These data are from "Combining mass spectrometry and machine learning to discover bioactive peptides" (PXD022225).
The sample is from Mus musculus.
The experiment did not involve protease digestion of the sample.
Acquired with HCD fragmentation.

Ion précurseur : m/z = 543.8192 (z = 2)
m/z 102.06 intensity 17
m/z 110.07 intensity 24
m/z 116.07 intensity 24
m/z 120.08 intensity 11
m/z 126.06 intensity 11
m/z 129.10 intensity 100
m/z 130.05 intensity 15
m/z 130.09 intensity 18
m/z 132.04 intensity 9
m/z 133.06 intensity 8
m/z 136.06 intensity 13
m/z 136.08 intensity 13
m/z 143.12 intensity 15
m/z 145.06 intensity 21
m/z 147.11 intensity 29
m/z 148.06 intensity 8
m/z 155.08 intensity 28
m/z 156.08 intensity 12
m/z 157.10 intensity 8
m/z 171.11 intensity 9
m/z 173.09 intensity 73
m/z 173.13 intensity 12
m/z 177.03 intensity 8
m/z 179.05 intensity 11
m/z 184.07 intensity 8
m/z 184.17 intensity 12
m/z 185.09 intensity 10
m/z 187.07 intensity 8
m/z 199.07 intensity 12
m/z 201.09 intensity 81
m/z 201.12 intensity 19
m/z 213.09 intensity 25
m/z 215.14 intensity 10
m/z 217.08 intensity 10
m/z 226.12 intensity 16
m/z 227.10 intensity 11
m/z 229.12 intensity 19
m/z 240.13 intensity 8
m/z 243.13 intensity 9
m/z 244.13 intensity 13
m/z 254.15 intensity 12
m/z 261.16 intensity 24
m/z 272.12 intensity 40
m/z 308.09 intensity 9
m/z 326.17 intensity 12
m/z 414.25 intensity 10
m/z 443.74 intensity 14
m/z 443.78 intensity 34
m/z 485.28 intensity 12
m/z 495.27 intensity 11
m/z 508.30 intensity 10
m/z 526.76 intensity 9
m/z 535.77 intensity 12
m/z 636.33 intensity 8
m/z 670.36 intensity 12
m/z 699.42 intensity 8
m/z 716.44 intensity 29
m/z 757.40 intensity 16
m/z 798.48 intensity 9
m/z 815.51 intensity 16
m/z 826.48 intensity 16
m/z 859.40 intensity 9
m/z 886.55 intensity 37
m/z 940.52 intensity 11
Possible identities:
- AEAVSRVLNK (near certain)
Modifications: none | Theoretical neutral mass: 1085.6193 Da | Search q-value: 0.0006 | Protein match: Copper transport protein ATOX1 (Atox1, O08997) | Protein positions: 16-25 | Species: Mus musculus
Annotated peaks: y(1)-H2O at 129.10, b(2) at 201.09, a(2) at 173.09, b(3) at 272.12, y(8) at 886.55, y(8)^2 at 443.78, y(1) at 147.11, y(6) at 716.44, y(2) at 261.16, y(1)-NH3 at 130.09, immonium E at 102.06, y(7) at 815.51, b(8) at 826.48, a(3) at 244.13, b(9) at 940.52, y(9)^2 at 508.30, internal AVSR at 414.25, y(7)-NH3 at 798.48, y(6)-NH3 at 699.42